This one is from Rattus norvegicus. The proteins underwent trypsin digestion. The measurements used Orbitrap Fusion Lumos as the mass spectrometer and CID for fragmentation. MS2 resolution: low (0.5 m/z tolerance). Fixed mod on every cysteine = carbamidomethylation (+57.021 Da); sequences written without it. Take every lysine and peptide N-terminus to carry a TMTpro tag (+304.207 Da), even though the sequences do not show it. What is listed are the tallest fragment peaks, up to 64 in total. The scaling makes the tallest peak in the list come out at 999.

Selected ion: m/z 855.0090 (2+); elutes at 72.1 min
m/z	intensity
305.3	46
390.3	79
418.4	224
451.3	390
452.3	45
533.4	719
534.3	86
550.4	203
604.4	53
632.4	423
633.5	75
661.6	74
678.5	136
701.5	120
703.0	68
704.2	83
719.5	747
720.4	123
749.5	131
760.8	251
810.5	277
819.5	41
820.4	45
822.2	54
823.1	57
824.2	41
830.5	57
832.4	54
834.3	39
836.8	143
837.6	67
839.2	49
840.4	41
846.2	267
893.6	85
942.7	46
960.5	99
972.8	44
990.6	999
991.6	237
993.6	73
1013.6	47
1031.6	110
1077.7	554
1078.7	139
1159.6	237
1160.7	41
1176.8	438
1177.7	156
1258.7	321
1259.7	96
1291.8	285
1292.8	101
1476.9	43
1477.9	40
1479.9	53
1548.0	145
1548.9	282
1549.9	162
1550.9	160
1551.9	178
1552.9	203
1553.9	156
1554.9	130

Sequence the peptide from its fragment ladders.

Charge 2+ and m/z 855.0090 put the neutral mass of the precursor at 1708.003 Da.

y ions, from the C-terminus, starting at water plus a proton (19.018):
y1 451.3: +432.3 = K(+304.21)
y2 550.4: +99.1 = V
y3 678.5: +128.1 = Q
y4 749.5: +71.0 = A
y5 836.8: +87.3 = S
y6 893.6: +56.8 = G
y7 990.6: +97.0 = P
y8 1077.7: +87.1 = S
y9 1176.8: +99.1 = V
y10 1291.8: +115.0 = D
MH+ - last y ion: 417.2 = L/I with the terminal +304.21

b ladder as read from the N-terminus, with a proton (1.007) as the base:
b1 418.4: +417.4 = L/I with the terminal +304.21
b2 533.4: +115.0 = D
b3 632.4: +99.0 = V
b4 719.5: +87.1 = S
b? 960.5: +241.0 = maybe L/I + Q; order not shown
b? 1031.6: +71.1 = A
b? 1159.6: +128.0 = Q
b? 1258.7: +99.1 = V
From the last b ion to the whole peptide (MH+, less water): 432.3 = K(+304.21)

The spectrum is assigned to IDVSPGSAQVK, calculated mass 1708.002 Da. Note that the steps do not separate L from I.

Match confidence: confident, 99%
Peaks accounted for:
- 990.6: y(7)
- 719.5: b(4)
- 533.4: b(2)
- 1077.7: y(8)
- 1176.8: y(9)
- 632.4: b(3)
- 451.3: y(1)
- 1258.7: b(10)
- 1291.8: y(10)
- 846.2: parent-H2O++
- 991.6: y(7) isotope
- 1159.6: b(9)
- 418.4: b(1)
- 550.4: y(2)
- 1177.7: y(9) isotope
- 836.8: y(5)
- 1078.7: y(8) isotope
- 678.5: y(3)
- 749.5: y(4)
- 720.4: b(4) isotope
- 701.5: b(4)-H2O
- 1031.6: b(8)
- 1292.8: y(10) isotope
- 960.5: b(7)
- 1259.7: b(10) isotope
- 534.3: b(2) isotope
- 893.6: y(6)
- 390.3: a(1)
- 633.5: b(3) isotope
- 661.6: y(3)-NH3
- 837.6: y(5) isotope
- 604.4: a(3)
- 1013.6: b(8)-H2O
- 452.3: y(1) isotope
- 819.5: y(5)-NH3
- 1160.7: b(9) isotope